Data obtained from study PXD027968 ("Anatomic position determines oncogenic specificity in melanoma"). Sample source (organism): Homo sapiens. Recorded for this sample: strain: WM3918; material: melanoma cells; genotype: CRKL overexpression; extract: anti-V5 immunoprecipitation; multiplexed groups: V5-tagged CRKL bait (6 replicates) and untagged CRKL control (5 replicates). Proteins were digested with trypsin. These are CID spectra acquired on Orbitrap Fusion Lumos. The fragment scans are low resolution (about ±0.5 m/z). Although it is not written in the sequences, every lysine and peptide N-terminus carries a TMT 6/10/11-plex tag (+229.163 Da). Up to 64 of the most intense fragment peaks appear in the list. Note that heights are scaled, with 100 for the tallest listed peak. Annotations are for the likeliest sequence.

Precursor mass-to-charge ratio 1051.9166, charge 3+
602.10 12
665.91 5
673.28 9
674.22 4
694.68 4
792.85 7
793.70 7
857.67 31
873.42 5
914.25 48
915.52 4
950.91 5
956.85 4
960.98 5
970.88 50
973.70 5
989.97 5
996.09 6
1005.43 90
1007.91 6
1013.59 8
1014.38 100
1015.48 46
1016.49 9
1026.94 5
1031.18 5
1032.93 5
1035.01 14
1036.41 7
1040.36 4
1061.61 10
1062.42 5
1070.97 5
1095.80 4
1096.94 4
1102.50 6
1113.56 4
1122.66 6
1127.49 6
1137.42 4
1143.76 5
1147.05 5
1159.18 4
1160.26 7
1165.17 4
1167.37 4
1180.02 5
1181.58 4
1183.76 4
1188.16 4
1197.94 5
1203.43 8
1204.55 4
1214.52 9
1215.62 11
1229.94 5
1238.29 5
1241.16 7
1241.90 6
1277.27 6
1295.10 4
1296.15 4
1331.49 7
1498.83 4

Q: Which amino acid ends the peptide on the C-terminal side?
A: K (lysine).

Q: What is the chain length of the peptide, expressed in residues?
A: The peptide is 22 residues long.

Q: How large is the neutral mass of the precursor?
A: Mass (neutral) 3152.728 Da, computed as (m/z − 1.00728) × 3.

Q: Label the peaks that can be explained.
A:
673.28,y_4+
1014.38,y_7+ +PED
1127.49,y_8+ +I
1214.52,y_9+ +S
1203.43,b_6+
1331.49,b_7+ +Q
857.67,b_11++
914.25,b_12++ +L
970.88,b_13++ +L
1241.16,b_18++
1061.61,b_15-H2O++
602.10,y_3+ or b_6++
1005.43,b_14-H2O++ or b_14-NH3++
674.22,y_4+ 13C
1015.48,y_7+ 13C
1204.55,b_6+ 13C

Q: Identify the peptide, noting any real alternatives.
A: MKEEQVQGPVELLSIPEDAPEK - 99%

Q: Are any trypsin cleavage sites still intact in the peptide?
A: The sequence shows 1: after K2.

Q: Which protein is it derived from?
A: ESF1 homolog (ESF1, Q9H501), residues 394 to 415.